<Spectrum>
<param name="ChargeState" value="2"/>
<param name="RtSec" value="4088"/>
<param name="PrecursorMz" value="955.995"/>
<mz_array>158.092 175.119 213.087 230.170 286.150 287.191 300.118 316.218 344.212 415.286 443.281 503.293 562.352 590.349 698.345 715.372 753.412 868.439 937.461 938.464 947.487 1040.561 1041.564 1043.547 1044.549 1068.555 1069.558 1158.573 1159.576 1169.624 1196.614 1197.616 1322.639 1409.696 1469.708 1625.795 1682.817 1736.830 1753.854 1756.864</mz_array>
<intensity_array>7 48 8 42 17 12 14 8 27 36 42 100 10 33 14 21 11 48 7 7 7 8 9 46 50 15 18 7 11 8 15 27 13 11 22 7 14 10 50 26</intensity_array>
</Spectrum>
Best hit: (tmt)-GGVFYDSLQPDSLQR (prob. 99%)
PTMs: a TMT 6/10/11-plex tag on the N-terminus | Formula: C82[13C]4H132N21[15N]O27 | Theoretical neutral mass: 1909.9737 Da | Bond coverage: 10 of 14 | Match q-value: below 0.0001 | Protein match: Titin (sls, Q9I7U4) | Protein positions: 3226-3240 | Observed mass: 1909.975 Da
Annotated peaks:
158.09 → y1-NH3
175.12 → y1
213.09 → internal PD
230.17 → cleaved tag
286.15 → y2-NH3
287.19 → b1
300.12 → internal PDS
316.22 → a2
344.21 → b2
415.29 → a3
443.28 → b3
503.29 → y4
562.35 → a4
590.35 → b4
698.35 → y6-NH3
715.37 → y6
753.41 → b5
868.44 → b6
937.46 → b7-H2O
938.46 → b7-H2O isotope
947.49 → precursor-NH3^2+
1040.56 → a8
1041.56 → a8 isotope
1043.55 → y9
1044.55 → y9 isotope
1068.56 → b8
1069.56 → b8 isotope
1158.57 → y10
1196.61 → b9

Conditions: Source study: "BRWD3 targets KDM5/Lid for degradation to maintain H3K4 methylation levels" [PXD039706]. Origin (species): Drosophila melanogaster. The protein sample was treated with trypsin for digestion. Tandem mass spectra were obtained on Orbitrap Fusion by means of HCD fragmentation.